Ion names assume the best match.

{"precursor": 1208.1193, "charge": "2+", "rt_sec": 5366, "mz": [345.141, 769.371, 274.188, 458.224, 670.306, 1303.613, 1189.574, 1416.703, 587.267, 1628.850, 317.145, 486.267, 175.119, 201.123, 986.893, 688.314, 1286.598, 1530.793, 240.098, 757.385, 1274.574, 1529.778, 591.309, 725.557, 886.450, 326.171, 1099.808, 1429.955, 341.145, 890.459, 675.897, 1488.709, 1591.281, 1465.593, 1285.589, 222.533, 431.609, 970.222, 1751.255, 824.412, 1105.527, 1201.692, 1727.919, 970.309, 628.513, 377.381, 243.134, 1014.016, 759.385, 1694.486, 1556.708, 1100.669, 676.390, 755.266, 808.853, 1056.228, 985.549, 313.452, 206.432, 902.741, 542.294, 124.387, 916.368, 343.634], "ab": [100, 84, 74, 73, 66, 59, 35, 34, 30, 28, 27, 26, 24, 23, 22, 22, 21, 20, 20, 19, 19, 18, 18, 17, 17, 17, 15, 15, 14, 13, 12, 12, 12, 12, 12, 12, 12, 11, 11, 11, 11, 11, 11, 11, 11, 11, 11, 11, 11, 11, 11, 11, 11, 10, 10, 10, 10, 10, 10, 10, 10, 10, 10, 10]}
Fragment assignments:
- y1, 175.119
- int(TV), 201.123
- int(LE), 243.134
- y2, 274.188
- a3, 317.145
- b3, 345.141
- b4, 458.224
- y4-18, 486.267
- b5, 587.267
- y5, 591.309
- b6-18, 670.306
- b6, 688.314
- b7-18, 769.371
- b8, 886.450
- y8, 890.459
- y11, 1189.574
- y12-17, 1286.598
- y12, 1303.613
- y13, 1416.703
- y14, 1529.778
- y14+i, 1530.793
- y15, 1628.850
- y16, 1727.919
Best match: [+43.0058]-SDVLETVVLINPSDEAVSTEVR - 0.99
Elemental formula: C102H171N27O40
Calculated monoisotopic mass: 2414.2177 Da
Mass error: +2.6 ppm
Matched intensity: 62%
Bonds covered: 13 of 21
Protein: Microtubule-associated protein 1B (MAP1B, P46821)
Position in protein: 104-125
Order taken from the database: S1-V3, P12-D14, E15-V17, S18-E20

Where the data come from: The sample material stems from Homo sapiens. Digestion protease: trypsin. Precursors were fragmented using HCD.